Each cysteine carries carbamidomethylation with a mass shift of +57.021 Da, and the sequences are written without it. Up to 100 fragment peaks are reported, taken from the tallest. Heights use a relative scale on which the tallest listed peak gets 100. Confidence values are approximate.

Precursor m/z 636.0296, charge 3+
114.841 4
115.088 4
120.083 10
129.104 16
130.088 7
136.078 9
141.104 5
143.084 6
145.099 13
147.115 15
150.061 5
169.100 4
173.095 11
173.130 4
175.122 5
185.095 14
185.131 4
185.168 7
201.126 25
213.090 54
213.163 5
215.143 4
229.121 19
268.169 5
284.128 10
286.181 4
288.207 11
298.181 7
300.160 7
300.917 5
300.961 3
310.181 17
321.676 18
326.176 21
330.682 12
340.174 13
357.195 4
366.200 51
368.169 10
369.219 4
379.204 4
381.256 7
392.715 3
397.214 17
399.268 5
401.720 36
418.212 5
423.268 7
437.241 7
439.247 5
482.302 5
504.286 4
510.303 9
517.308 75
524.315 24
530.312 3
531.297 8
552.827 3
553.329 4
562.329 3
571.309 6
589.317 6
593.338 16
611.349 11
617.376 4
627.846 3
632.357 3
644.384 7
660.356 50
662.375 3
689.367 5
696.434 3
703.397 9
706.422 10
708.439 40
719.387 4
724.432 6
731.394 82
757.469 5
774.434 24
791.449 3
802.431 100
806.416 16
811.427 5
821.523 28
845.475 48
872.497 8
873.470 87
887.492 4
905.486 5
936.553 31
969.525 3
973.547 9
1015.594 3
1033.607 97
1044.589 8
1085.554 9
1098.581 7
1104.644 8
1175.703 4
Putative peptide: RPSFTAAAAPDIALTLYK (very high)
Modified residues: none
Molecular formula: C88H140N22O25
Precursor error: +16.2 ppm
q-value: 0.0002
Protein: D-aminoacyl-tRNA deacylase (dtd, A0A1D2KIP3)
Location: 90-107
Species: Brochothrix thermosphacta
Observed mass: 1905.067 Da
Interpreted peaks:
* 115.088 = int(AA-CO)
* 120.083 = imm. F
* 129.104 = y1-H2O
* 130.088 = y1-NH3
* 136.078 = imm. Y
* 141.104 = int(AP-CO)
* 143.084 = int(AA)
* 145.099 = int(TA-CO)
* 147.115 = y1
* 169.100 = int(AP)
* 173.095 = int(TA)
* 185.095 = int(PS)
* 185.131 = int(IA)
* 213.090 = int(PD)
* 215.143 = int(LT)
* 268.169 = int(ALT-H2O)
* 284.128 = int(APD)
* 286.181 = int(ALT)
* 310.181 = y2
* 321.676 = b6-H2O++
* 326.176 = int(PDI)
* 330.682 = b6++
* 357.195 = b7-H2O++
* 366.200 = b7++
* 392.715 = b8-H2O++
* 397.214 = int(APDI)
* 399.268 = int(IALT)
* 401.720 = b8++
* 423.268 = y3
* 437.241 = b9++
* 510.303 = int(PDIAL)
* 517.308 = y9++
* 524.315 = y4
* 552.827 = y10++
* 553.329 = y10++ iso1
* 571.309 = b5-H2O
* 589.317 = b5
* 611.349 = int(PDIALT)
* 632.357 = a6
* 660.356 = b6
* 703.397 = a7
* 708.439 = y6
* 731.394 = b7
* 774.434 = y15-H2O++
* 802.431 = b8
* 821.523 = y7
* 845.475 = a9
* 873.470 = b9
* 936.553 = y8
* 1015.594 = y9-H2O
* 1033.607 = y9
* 1085.554 = b11
* 1104.644 = y10
Probable co-eluting peptide: DLATDLIINER, charge 2, m/z 636.85; its peaks: y1 175.122, b2 229.121, b3 300.160, y3 418.212, y4 531.297, y5 644.384, y6 757.469, y7 872.497, y8 973.547, y9 1044.589, b10 1098.581

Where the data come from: Recorded for this sample: material: bacterial cells; medium: meat simulation medium; time: exponential growth phase. Protein cleavage by trypsin. MS instrument: Q Exactive HF-X | fragmentation: HCD.